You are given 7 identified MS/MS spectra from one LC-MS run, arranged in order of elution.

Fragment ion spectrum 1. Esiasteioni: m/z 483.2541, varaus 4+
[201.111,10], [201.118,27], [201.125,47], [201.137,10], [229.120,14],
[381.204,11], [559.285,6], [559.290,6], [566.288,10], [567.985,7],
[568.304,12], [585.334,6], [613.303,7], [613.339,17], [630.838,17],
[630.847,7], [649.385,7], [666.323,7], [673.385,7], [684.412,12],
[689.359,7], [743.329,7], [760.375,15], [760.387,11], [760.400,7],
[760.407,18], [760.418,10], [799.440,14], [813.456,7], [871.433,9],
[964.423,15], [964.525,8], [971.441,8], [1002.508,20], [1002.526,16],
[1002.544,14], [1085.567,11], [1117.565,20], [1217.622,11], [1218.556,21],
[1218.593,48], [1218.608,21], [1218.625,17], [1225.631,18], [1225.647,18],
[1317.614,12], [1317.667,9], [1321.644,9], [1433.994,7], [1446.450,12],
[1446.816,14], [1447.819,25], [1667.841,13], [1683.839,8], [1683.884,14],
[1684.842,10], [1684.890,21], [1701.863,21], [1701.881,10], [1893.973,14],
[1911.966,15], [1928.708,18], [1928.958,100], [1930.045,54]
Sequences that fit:
1. DLQKQVTDLEAEREQK, highly likely, 90%
Annotated peaks: 1218.593 [y10]; 201.125 [a2]; 1684.890 [y14-H2O iso1]; 1117.565 [y9]; 613.339 [b5]; 1002.526 [y8]; 229.120 [b2]; 1683.884 [y14-H2O]; 1684.842 [y14-NH3]; 1701.881 [y14]; 1317.667 [y11]; 871.433 [y7-H2O]; 813.456 [b7]; 760.400 [y6]; 567.985 [y14 3+]; 689.359 [y5]; 559.285 [y9 2+]; 585.334 [a5]

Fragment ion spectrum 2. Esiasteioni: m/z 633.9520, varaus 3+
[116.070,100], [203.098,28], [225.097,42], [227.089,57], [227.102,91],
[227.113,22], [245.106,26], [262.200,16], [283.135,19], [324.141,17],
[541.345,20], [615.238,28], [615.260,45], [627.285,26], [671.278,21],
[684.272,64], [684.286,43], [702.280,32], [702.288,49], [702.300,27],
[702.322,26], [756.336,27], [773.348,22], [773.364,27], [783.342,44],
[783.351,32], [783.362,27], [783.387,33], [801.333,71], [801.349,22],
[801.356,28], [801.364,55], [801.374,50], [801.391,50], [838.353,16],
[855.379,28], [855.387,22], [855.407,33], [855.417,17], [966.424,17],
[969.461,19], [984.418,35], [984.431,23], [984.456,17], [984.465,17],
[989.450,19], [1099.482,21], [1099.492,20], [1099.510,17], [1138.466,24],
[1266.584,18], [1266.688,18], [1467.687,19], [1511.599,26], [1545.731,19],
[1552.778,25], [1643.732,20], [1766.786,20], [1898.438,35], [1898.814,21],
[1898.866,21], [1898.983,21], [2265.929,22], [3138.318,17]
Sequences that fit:
1. HSFGADSVPANTENEVEP, highly likely, 90%
Annotated peaks: 116.070 [y1]; 227.102 [y2-H2O]; 684.272 [b7-H2O]; 702.288 [b7]; 615.260 [b6]; 783.342 [b8-H2O]; 225.097 [b2]; 801.356 [b8]; 773.364 [a8]; 245.106 [y2]; 1511.599 [y15-NH3]; 984.431 [y9-H2O]; 1766.786 [b17-H2O]; 1099.492 [y10]; 969.461 [b10]

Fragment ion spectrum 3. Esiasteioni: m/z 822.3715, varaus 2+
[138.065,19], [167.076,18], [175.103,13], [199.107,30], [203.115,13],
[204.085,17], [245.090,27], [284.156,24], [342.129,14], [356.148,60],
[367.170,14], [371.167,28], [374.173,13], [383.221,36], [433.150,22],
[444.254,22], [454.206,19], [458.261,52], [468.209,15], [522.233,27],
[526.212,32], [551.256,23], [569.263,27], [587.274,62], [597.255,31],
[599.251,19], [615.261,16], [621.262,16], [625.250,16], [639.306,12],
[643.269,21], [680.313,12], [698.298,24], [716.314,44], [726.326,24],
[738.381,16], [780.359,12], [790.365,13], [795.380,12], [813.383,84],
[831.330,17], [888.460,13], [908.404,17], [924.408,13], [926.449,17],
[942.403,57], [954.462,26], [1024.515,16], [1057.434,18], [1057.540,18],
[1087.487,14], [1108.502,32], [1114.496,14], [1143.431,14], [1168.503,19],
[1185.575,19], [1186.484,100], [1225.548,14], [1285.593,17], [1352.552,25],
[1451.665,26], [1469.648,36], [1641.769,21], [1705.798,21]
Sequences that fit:
1. DEPTTATDPEEPSVVG, highly likely, 90%
Annotated peaks: 1186.484 [b11]; 813.383 [y8]; 587.274 [a6]; 356.148 [PEE internal]; 458.261 [y5]; 716.314 [b7]; 1469.648 [b14]; 526.212 [b5-H2O]; 597.255 [b6-H2O]; 1451.665 [b14-H2O]; 1352.552 [b13-H2O]; 284.156 [PSV internal]; 698.298 [b7-H2O]; 1168.503 [b11-H2O]; 1057.434 [b10]; 831.330 [b8]; 615.261 [b6]; 342.129 [b3]; 175.103 [y2]; 795.380 [y8-H2O]; 639.306 [PEEPSV internal]

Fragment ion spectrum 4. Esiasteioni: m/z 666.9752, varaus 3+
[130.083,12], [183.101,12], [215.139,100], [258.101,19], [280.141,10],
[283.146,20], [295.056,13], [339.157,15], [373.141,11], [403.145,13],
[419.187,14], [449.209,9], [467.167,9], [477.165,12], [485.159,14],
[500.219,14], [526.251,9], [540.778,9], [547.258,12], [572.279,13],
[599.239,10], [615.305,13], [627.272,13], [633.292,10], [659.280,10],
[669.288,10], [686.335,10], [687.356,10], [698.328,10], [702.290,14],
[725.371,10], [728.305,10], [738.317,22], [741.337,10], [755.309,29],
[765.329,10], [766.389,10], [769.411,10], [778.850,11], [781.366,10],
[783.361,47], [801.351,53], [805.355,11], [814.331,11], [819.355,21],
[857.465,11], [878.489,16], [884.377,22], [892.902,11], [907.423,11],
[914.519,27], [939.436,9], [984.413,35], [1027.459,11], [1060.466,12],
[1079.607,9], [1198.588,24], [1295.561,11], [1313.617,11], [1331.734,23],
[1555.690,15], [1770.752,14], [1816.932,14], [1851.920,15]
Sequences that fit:
1. HSFGADSVPANTENEVEPV, highly likely, 90%
Annotated peaks: 215.139 [y2]; 801.351 [b8]; 783.361 [b8-H2O]; 1198.588 [y11]; 884.377 [b17-NH3 2+]; 819.355 [b16-H2O 2+]; 283.146 [PAN internal]; 702.290 [b7]; 500.219 [b5]; 627.272 [PANTEN internal]; 572.279 [y5]; 778.850 [b15 2+]; 892.902 [b17 2+]; 1313.617 [b13]; 1295.561 [b13-H2O]; 373.141 [ENE internal]; 686.335 [y6]; 669.288 [y6-NH3]

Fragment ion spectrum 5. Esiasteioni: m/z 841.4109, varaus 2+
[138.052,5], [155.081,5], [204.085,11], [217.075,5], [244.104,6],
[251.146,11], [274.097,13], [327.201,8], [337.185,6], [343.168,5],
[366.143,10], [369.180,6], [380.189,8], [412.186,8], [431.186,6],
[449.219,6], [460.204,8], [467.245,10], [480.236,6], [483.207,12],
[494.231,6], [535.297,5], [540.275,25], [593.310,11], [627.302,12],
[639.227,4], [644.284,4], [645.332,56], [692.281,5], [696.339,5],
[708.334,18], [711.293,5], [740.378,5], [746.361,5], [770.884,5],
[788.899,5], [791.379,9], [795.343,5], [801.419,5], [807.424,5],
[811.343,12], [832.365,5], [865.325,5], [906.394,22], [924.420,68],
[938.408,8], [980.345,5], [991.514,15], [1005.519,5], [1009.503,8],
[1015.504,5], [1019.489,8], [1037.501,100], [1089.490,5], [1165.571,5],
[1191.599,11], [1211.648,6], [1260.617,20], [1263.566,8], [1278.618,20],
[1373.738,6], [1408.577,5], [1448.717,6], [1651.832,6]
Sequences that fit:
1. IHENVDTDLPGSLGQS, almost certain, 99%
Annotated peaks: 1037.501 [b9]; 924.420 [b8]; 645.332 [y7]; 540.275 [PGSLGQ internal]; 906.394 [b8-H2O]; 1278.618 [b12]; 1260.617 [b12-H2O]; 708.334 [b6]; 274.097 [y3-NH3]; 627.302 [y7-H2O]; 251.146 [b2]; 1191.599 [b11]; 593.310 [b5]; 791.379 [b7-H2O]; 380.189 [b3]; 1019.489 [b9-H2O]; 1009.503 [a9]; 494.231 [b4]; 431.186 [VDTD internal]; 1448.717 [b14]; 1373.738 [b13-H2O]; 217.075 [y2-NH3]; 1089.490 [y11]; 155.081 [PG internal]; 788.899 [b15 2+]; 740.378 [y8-H2O]; 343.168 [ENV internal]; 696.339 [b13 2+]

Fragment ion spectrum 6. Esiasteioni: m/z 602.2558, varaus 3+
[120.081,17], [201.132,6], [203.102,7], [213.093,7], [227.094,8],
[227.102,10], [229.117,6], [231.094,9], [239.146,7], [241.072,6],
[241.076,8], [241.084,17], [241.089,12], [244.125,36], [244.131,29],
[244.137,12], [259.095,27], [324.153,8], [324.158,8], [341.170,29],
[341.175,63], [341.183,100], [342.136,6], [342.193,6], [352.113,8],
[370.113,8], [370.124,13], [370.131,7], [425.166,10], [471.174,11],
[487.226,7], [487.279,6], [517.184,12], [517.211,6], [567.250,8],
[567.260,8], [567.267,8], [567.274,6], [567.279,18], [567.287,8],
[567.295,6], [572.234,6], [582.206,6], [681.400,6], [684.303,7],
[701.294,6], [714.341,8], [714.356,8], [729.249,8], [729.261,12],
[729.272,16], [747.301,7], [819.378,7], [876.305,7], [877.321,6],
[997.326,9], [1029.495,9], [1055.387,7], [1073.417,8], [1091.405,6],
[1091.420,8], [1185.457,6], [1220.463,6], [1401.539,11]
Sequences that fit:
1. EEEEETETNFPEPPQ, almost certain, 99%
Annotated peaks: 341.183 [y3]; 244.131 [y2]; 259.095 [b2]; 567.279 [y5]; 241.084 [b2-H2O]; 120.081 [imm F]; 370.124 [b3-H2O]; 729.261 [b6-H2O]; 517.184 [b4]; 227.102 [y2-NH3]; 231.094 [a2]; 1073.417 [b9-H2O]; 324.153 [y3-NH3]; 324.158 [PEP internal]; 714.341 [y6]; 876.305 [b7]; 877.321 [b7 iso1]; 1091.405 [b9]; 1220.463 [b10-H2O]

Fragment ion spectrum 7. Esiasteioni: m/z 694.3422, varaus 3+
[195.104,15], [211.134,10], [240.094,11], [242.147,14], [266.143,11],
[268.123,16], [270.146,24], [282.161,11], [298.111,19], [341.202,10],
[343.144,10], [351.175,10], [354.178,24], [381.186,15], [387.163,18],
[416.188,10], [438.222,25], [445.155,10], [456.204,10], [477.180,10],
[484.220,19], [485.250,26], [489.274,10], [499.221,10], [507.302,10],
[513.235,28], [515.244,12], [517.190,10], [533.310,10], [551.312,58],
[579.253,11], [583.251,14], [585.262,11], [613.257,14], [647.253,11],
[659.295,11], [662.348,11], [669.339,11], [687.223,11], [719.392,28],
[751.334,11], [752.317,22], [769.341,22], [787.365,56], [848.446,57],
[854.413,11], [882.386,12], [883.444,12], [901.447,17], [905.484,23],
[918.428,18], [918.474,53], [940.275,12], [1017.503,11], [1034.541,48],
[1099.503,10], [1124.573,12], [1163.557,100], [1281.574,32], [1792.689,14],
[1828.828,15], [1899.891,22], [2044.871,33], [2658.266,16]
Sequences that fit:
1. LPAPATPAEGEEPSTSGTQQL, highly likely, 90%
Annotated peaks: 1163.557 [b12]; 551.312 [b6]; 848.446 [b9]; 918.474 [y9]; 1034.541 [b11]; 719.392 [b8]; 270.146 [PAT internal]; 905.484 [b10]; 901.447 [y9-NH3]; 613.257 [PAEGEE internal]; 242.147 [y2-H2O]; 533.310 [b6-H2O]; 489.274 [y4]; 445.155 [EGEE internal]

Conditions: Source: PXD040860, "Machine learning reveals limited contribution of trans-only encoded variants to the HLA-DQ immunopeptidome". Taxon: Homo sapiens. The sample: run type: fraction series; strain: IHW09093; material: HLA-homozygous B lymphoblastoid cells; medium: RPMI with 15% fetal bovine serum and sodium pyruvate; extract: HLA-DQ-bound peptides (SPVL3 antibody affinity eluate); fraction: RP-HPLC fraction 19. No protease was added before measurement. Spectrometer: TripleTOF 5600.